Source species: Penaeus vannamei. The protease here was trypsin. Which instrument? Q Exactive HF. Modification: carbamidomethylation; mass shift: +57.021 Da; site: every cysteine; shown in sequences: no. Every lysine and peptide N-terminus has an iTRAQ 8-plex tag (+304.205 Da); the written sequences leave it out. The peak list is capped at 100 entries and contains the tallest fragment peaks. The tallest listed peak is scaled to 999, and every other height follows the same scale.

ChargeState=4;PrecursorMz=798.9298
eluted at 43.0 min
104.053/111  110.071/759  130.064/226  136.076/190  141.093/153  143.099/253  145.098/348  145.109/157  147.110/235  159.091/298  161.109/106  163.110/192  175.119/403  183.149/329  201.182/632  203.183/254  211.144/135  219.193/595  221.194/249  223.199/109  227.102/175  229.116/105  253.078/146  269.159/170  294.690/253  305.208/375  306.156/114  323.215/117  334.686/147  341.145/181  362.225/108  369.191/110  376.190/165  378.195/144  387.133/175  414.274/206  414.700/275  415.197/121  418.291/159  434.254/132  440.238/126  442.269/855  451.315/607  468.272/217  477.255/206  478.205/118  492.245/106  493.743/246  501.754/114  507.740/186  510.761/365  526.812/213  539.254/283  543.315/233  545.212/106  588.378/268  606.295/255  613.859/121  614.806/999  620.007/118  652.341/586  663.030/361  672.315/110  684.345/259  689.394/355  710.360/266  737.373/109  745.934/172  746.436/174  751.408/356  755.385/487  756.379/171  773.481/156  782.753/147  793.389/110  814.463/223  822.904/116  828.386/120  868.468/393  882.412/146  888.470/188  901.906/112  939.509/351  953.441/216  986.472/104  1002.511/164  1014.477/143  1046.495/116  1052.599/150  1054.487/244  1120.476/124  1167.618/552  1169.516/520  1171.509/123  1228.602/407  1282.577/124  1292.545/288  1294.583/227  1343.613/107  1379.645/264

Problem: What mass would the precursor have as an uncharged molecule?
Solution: 3191.690 Da; that is (m/z − 1.00728) times 4.

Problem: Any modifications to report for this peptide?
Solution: None to report.

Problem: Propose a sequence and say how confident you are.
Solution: EEGKPLDLHMVEIMDMQHK (confidence 0.99)

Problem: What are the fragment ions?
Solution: 104.053 imm. M; 110.071 imm. H; 294.690 y2++; 434.254 b1; 451.315 y1; 526.812 b4++; 543.315 b9+++; 588.378 y2; 620.007 b11+++; 663.030 b12+++; 689.394 b7++; 745.934 b8++; 746.436 b8++ isotope; 782.753 b15+++; 814.463 b9++; 1052.599 b4
Probably co-isolated: YSEAIALDPENHVLYSNR [z=3] - 175.119 y1; 376.190 y3; 539.254 y4; 652.341 y5; 684.345 b3; 751.408 y6; 755.385 b4; 868.468 b5; 888.470 y7; 939.509 b6; 1002.511 y8; 1167.618 b8; 1228.602 y10